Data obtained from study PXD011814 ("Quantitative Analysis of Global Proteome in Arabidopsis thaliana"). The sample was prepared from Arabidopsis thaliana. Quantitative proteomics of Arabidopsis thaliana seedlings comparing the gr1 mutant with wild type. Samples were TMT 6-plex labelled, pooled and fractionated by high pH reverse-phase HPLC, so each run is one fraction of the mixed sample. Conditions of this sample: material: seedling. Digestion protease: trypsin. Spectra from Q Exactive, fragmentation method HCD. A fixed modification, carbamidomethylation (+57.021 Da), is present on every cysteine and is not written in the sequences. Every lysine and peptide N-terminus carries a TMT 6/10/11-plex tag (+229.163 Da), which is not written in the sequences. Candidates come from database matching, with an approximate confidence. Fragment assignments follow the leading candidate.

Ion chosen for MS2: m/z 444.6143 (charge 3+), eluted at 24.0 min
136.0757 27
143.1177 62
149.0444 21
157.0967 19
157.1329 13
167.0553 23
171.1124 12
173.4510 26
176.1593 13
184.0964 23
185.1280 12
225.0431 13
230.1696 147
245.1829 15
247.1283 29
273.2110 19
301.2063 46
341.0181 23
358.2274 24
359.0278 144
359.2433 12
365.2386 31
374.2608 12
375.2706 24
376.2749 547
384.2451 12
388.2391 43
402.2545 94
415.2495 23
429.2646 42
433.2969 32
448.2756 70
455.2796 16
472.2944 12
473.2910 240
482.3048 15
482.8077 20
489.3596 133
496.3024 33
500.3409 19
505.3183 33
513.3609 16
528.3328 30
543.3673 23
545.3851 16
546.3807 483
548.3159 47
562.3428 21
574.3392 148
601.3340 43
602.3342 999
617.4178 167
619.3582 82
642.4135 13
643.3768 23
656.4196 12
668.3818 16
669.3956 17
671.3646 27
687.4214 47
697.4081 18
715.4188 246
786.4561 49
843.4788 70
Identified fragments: 143.12 = int(GL-28) | 157.13 = int(LA-28) | 171.11 = int(GL) | 185.13 = int(LA) | 230.17 = intact tag | 245.18 = y2^2 | 273.21 = a1 | 301.21 = b1 | 374.26 = a2 | 376.27 = y1 | 384.25 = b2-18 | 402.25 = b2 | 455.28 = b3-18 | 473.29 = b3 | 489.36 = y2 | 546.38 = y3 | 574.34 = a4 | 602.33 = b4 | 617.42 = y4 | 687.42 = a5 | 697.41 = b5-18 | 715.42 = b5 | 786.46 = b6 | 843.48 = b7
Likeliest peptide: ATAELAGLK
Est. probability: 99%
Modified residues: only the fixed ones; Molecular formula: C54[13C]8H108N12[15N]2O17; Error: -1.1 ppm; Matched intensity: 75%; Bond coverage: 8 of 8; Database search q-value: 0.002